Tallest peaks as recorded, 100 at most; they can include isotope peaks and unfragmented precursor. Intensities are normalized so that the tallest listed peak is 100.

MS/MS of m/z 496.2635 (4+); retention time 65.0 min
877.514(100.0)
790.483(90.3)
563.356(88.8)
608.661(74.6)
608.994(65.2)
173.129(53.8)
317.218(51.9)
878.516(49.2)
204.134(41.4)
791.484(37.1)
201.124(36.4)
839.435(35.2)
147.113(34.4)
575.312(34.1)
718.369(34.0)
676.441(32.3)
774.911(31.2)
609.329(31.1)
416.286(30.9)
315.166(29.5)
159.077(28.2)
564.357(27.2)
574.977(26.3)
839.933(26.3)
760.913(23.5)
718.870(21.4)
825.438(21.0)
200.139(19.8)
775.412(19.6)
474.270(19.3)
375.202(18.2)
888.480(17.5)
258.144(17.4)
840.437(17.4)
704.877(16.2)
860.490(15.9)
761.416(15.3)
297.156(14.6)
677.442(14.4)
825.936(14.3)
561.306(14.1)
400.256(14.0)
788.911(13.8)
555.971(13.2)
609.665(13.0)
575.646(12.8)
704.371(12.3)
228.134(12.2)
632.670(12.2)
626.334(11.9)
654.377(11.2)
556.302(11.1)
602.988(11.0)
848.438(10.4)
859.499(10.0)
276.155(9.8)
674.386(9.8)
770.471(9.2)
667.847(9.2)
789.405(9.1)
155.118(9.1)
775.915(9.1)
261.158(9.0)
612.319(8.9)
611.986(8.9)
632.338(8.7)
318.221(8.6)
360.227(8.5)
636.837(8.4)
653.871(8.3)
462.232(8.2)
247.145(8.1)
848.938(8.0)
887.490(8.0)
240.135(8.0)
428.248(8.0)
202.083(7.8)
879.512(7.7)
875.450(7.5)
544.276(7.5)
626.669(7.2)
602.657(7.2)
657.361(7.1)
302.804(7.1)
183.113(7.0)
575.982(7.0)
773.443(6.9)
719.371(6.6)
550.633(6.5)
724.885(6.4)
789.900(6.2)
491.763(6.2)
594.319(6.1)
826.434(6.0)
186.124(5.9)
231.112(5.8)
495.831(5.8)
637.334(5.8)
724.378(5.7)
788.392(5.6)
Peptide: SATGPFDRERLLSYLEK
Conf.: confident, 99%
Formula: C88H140N24O28; Calculated monoisotopic mass: 1981.0269 Da; Intensity explained: 23%; Bonds covered: 7 of 16; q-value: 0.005; Protein: Tropomodulin-3 (Tmod3, Q9JHJ0); Order not shown by the fragments: P5-D7, R8-L15
Fragment ions: 147.113 = y1, 159.077 = b2, 258.144 = y2-H2O, 276.155 = y2, 491.763 = prec-H2O(4+), 555.971 = y13(3+), 556.302 = y13(3+) 13C, 574.977 = y14(3+), 575.312 = y14(3+) 13C, 575.646 = y14(3+) 13C2, 575.982 = y14(3+) 13C3, 608.661 = y15(3+), 608.994 = y15(3+) 13C, 609.329 = y15(3+) 13C2, 609.665 = y15(3+) 13C3, 632.338 = y16(3+), 632.670 = y16(3+) 13C, 653.871 = y10(2+), 654.377 = y10(2+) 13C, 788.392 = b14-H2O(2+)
Probable co-eluting peptide: LSNIFVIGK, charge 2, m/z 495.80; its peaks: 201.124 = b2, 204.134 = y2, 315.166 = b3, 317.218 = y3, 416.286 = y4, 428.248 = b4, 563.356 = y5, 674.386 = b6, 676.441 = y6, 790.483 = y7, 877.514 = y8

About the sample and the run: Sample organism: Mus musculus. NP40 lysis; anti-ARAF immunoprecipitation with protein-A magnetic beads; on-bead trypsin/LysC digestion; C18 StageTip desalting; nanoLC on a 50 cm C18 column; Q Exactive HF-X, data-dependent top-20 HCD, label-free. Sample conditions: strain: NRAS-mutated mouse melanoma cells; material: cultured melanoma cells; medium: HAM F-12 with 10% fetal bovine serum; extract: anti-ARAF immunoprecipitation, on-bead tryptic digest. Proteolytic enzyme: trypsin. Fragment spectra were generated by HCD and measured on Q Exactive HF-X.